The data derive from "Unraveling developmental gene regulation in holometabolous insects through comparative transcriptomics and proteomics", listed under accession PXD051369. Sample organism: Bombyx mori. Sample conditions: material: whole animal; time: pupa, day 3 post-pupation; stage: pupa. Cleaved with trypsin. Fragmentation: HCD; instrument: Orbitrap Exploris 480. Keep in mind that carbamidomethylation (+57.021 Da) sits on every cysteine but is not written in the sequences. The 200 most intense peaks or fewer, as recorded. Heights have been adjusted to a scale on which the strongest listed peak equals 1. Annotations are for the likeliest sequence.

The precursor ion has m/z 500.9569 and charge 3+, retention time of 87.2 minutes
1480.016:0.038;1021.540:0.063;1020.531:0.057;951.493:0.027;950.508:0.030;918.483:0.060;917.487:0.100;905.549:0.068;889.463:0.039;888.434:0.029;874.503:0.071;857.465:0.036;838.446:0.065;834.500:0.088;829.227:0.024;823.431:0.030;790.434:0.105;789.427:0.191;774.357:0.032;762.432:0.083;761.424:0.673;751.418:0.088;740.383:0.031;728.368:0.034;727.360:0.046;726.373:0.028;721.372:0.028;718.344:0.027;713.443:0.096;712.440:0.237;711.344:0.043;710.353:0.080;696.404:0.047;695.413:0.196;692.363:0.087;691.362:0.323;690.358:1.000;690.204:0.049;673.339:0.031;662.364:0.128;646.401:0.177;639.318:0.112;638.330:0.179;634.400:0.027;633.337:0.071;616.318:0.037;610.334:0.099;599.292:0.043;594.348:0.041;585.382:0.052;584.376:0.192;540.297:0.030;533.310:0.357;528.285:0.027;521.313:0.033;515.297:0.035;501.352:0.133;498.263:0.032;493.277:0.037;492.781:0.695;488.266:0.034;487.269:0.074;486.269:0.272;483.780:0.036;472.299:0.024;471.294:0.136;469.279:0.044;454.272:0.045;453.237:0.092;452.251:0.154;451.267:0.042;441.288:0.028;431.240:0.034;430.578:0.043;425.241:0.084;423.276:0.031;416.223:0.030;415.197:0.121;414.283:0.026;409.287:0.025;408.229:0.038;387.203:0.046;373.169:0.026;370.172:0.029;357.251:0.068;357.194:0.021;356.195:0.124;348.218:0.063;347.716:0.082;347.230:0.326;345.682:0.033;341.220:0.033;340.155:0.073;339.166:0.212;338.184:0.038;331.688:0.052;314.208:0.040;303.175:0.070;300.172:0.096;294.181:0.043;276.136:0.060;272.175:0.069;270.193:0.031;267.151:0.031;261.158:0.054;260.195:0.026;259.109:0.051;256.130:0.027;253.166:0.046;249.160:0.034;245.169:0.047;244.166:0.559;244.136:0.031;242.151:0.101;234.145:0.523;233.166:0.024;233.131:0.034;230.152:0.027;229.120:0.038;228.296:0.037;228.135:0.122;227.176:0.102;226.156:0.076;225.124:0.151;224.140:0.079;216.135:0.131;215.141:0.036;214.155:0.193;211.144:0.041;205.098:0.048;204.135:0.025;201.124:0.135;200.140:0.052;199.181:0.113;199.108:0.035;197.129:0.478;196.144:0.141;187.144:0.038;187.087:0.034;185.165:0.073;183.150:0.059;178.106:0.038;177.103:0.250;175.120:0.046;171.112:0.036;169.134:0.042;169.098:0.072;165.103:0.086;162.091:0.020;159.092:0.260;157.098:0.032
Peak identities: 244.166 y2, 357.251 y3, 471.294 y4, 584.376 y5, 712.440 y6, 270.193 b2, 486.269 b4, 633.337 b5, 690.358 b6, 345.682 b6²⁺, 789.427 b7, 917.487 b8, 226.156 y2-H2O, 454.272 y4-NH3, 695.413 y6-NH3, 253.166 b2-NH3, 673.339 b6-NH3, 662.364 a6, 341.220 VQI internal, 356.195 QIN internal, 469.279 QINL internal, 245.169 y2 M+1, 472.299 y4 M+1, 487.269 b4 M+1, 585.382 y5 M+1, 691.362 b6 M+1, 692.363 b6 M+2, 713.443 y6 M+1, 790.434 b7 M+1, 918.483 b8 M+1
Best hit: IRTDFGVQINLPK
How sure: 0.99
Modifications: none | Elemental formula: C68H113N19O19 | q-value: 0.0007 | Protein: K Homology domain-containing protein (A0A8R2QUL6) | Taxon: Bombyx mori | Precursor neutral mass: 1499.849 Da | Order taken from the database: I1-R2, T3-D4, P12-K13
Probable co-eluting peptide: QLDLWLSK (2+), giving 234.145 y2, 242.151 b2, 347.230 y3, 533.310 y4, 761.424 y6, 874.503 y7